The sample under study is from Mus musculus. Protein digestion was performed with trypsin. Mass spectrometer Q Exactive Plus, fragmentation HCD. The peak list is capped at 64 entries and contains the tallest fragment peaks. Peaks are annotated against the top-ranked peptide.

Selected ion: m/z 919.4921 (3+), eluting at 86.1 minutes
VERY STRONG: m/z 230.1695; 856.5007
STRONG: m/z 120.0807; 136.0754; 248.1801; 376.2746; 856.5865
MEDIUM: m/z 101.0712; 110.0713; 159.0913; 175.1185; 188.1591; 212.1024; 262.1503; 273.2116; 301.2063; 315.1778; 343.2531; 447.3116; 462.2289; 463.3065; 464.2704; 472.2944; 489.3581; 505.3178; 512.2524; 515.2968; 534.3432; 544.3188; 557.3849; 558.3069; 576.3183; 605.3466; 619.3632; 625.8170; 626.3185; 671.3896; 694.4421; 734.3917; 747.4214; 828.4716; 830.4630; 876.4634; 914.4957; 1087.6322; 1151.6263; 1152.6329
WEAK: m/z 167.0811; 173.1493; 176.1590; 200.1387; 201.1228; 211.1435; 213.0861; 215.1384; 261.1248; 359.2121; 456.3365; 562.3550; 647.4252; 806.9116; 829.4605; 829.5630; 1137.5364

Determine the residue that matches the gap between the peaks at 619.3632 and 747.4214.
The step is 128.0582; glutamine (Q) has residue mass 128.0586 and matches it.

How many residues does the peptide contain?
19 amino acid residues.

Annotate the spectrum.
230.1695 → intact tag
376.2746 → y1
120.0807 → immonium F
136.0754 → immonium Y
1087.6322 → y8-CH4SO
576.3183 → y8(2+)
544.3188 → y8-CH4SO(2+)
747.4214 → b4
619.3632 → b3
534.3432 → y3
876.4634 → b5
463.3065 → y2
472.2944 → b2
1152.6329 → y8 M+1
1151.6263 → y8
101.0712 → immonium Q
647.4252 → y4
359.2121 → b1
1137.5364 → b7

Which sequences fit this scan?
* (tmt)-ELFQEM(ox)NIELIPPYM(ox)IASK(tmt) (confidence 0.99)

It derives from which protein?
Actin-like protein 6A (Actl6a, Q9Z2N8), residues 208 to 226.

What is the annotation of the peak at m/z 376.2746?
Peak m/z 376.2746 -> y1: the last residue (K), charge 1+.